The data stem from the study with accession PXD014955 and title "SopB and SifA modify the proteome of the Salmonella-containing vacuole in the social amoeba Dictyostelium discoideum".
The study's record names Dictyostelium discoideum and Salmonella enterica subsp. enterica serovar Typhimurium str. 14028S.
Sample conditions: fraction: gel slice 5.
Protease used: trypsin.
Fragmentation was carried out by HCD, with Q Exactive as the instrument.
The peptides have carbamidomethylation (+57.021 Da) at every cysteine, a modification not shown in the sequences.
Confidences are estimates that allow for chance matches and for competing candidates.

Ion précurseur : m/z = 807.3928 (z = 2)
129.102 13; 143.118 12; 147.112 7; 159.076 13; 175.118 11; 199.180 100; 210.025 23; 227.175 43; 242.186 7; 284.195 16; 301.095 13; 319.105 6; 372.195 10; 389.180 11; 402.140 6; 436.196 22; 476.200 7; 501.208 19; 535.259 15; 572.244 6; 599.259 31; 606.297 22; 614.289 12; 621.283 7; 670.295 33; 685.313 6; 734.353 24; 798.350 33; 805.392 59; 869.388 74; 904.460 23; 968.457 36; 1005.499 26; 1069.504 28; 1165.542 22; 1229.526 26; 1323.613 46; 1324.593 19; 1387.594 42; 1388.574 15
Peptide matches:
* IIGTCTVAQAYGGM(ox)R, 99%
Monoisotopic mass: 1612.7701 Da; Precursor mass error: +0.6 ppm; Matched intensity: 82%; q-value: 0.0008; Protein: Citrate synthase, mitochondrial (cs, Q553V1); Protein positions: 50-64; Protein's organism: Dictyostelium discoideum; Neutral mass: 1612.771 Da
Fragment annotation: 159.076 [int(GT)], 175.118 [y1], 199.180 [a2], 227.175 [b2], 284.195 [b3], 301.095 [int(GTC-H2O)], 319.105 [int(GTC)], 372.195 [y4-CH4SO], 436.196 [y4], 535.259 [y10^2], 599.259 [y5], 606.297 [y6-CH4SO], 670.295 [y6], 734.353 [y7-CH4SO], 798.350 [y7], 805.392 [y8-CH4SO], 869.388 [y8], 904.460 [y9-CH4SO], 968.457 [y9], 1005.499 [y10-CH4SO], 1069.504 [y10], 1165.542 [y11-CH4SO], 1229.526 [y11], 1323.613 [y13-CH4SO], 1387.594 [y13]